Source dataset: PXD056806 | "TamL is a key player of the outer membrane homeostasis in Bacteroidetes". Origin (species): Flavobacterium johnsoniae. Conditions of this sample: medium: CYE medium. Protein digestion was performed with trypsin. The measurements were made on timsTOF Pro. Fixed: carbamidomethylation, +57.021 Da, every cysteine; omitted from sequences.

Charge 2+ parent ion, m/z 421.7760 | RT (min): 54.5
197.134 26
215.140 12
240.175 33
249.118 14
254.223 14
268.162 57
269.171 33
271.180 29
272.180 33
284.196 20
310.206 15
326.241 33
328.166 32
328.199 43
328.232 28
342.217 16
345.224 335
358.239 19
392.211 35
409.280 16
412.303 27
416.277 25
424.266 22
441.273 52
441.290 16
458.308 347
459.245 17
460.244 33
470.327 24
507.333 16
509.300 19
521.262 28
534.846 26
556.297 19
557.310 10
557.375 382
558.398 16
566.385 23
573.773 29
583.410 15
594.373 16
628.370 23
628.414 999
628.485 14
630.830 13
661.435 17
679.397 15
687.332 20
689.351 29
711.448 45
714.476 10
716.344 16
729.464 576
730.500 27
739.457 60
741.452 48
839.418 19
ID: LTAVLGLR
Confidence in the match: high, 99%
Mods: none | Formula: C38H71N11O10 | Calculated monoisotopic mass: 841.5385 Da | Cleavages seen: 5 of 7 | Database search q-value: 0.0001 | From protein: TonB-dependent receptor (Fjoh_0545, A5FMJ2) | Protein's organism: Flavobacterium johnsoniae | Order not fixed by the main ion series: G6-R8
Fragment annotation:
197.134 26 ?
215.140 12 b2
240.175 33 ?
249.118 14 ?
254.223 14 ?
268.162 57 b3-H2O
269.171 33 ?
271.180 29 y2-NH3
272.180 33 ?
284.196 20 int. AVL
310.206 15 ?
326.241 33 ?
328.166 32 ?
328.199 43 y3-NH3
328.232 28 ?
342.217 16 ?
345.224 335 y3
358.239 19 ?
392.211 35 ?
409.280 16 ?
412.303 27 ?
416.277 25 ?
424.266 22 ?
441.273 52 ?
441.290 16 ?
458.308 347 y4
459.245 17 ?
460.244 33 ?
470.327 24 ?
507.333 16 ?
509.300 19 ?
521.262 28 ?
534.846 26 ?
556.297 19 ?
557.310 10 ?
557.375 382 y5
558.398 16 ?
566.385 23 ?
573.773 29 ?
583.410 15 ?
594.373 16 ?
628.370 23 ?
628.414 999 y6
628.485 14 ?
630.830 13 ?
661.435 17 ?
679.397 15 ?
687.332 20 ?
689.351 29 ?
711.448 45 y7-H2O
714.476 10 ?
716.344 16 ?
729.464 576 y7
730.500 27 ?
739.457 60 ?
741.452 48 ?
839.418 19 ?